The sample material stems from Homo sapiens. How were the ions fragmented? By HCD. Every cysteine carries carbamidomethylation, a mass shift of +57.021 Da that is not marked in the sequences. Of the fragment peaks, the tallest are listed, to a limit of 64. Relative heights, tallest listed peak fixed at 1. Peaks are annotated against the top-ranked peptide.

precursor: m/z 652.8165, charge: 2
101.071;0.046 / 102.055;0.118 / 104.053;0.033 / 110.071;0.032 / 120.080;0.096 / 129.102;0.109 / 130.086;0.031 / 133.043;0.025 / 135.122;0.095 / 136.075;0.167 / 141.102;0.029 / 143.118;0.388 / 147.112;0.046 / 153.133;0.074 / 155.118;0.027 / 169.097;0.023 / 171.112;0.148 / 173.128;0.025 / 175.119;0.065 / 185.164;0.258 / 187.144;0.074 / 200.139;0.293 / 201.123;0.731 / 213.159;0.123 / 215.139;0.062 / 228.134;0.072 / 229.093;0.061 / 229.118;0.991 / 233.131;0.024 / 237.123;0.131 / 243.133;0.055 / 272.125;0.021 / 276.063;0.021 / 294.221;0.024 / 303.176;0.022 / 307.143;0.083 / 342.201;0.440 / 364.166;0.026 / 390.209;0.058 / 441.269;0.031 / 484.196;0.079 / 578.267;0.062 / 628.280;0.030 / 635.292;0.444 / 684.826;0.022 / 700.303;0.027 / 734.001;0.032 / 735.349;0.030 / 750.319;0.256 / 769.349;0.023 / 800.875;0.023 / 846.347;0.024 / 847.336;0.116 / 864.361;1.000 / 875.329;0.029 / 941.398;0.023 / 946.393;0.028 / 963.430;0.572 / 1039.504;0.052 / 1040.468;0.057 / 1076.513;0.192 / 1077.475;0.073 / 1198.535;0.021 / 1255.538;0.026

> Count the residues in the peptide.
Number of residues: 12.

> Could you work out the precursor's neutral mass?
1303.618 Da, i.e. (m/z − 1.00728) × 2.

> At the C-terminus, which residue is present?
Residue: arginine (R).

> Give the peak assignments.
101.071  immonium Q
104.053  immonium M
175.119  y(1)
185.164  LV-CO internal
201.123  a(2)
213.159  LV internal
229.118  b(2)
303.176  y(2)
342.201  b(3)
390.209  y(3)
441.269  b(4)
578.267  y(5)
635.292  y(6)
750.319  y(7)
846.347  y(8)-H2O
847.336  y(8)-NH3
864.361  y(8)
963.430  y(9)
1076.513  y(10)

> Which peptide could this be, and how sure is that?
DILVNN(deam)GGMSQR (confidence 99%)